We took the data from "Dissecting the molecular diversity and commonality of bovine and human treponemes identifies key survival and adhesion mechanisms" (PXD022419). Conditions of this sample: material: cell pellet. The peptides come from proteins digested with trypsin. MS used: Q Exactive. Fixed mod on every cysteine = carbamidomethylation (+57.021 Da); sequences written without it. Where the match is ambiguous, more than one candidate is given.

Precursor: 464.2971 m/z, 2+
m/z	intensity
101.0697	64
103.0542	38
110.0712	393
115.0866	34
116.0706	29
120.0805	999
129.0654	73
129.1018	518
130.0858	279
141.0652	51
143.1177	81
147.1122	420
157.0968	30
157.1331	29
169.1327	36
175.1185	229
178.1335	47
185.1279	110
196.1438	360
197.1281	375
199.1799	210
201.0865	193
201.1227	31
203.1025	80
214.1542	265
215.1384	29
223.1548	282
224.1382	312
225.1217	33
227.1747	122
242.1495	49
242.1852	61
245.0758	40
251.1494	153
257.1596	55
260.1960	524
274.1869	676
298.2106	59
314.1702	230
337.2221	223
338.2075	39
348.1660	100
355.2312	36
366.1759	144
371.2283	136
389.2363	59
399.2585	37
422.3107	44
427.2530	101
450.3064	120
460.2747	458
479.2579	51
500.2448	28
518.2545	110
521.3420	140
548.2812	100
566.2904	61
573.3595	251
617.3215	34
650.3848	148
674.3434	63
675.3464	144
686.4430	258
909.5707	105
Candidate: QLLIAELK, probability 99%
Chemical formula: C43H78N10O12 | Calculated mass: 926.5801 Da | Share of listed intensity explained: 45% | Cleavages seen: 6 of 7 | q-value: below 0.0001 | Protein match: Uncharacterized protein (HMPREF9195_01048, A0AA87TFA0) | Location: 268-275 | Measured neutral mass: 926.580 Da | Stretches of unproven order: Q1-L2
Fragment ions: 101.0697 is a1 | 129.1018 is y1-H2O | 130.0858 is y1-NH3 | 147.1122 is y1 | 214.1542 is a2 | 224.1382 is b2-H2O | 225.1217 is b2-NH3 | 242.1495 is b2 | 242.1852 is y2-H2O | 260.1960 is y2 | 298.2106 is internal LIA | 314.1702 is internal IAE | 337.2221 is b3-H2O | 338.2075 is b3-NH3 | 355.2312 is b3 | 371.2283 is y3-H2O | 389.2363 is y3 | 427.2530 is internal LIAE | 450.3064 is b4-H2O | 460.2747 is y4 | 521.3420 is b5-H2O | 573.3595 is y5 | 650.3848 is b6-H2O | 686.4430 is y6
Probable second peptide in the scan: HIDLSFGVEDVR (3+, m/z 462.91): 175.1185 is y1 | 251.1494 is b2 | 274.1869 is y2 | 366.1759 is b3 | 479.2579 is b4 | 518.2545 is y4 | 566.2904 is b5 | 617.3215 is y5 | 674.3434 is y6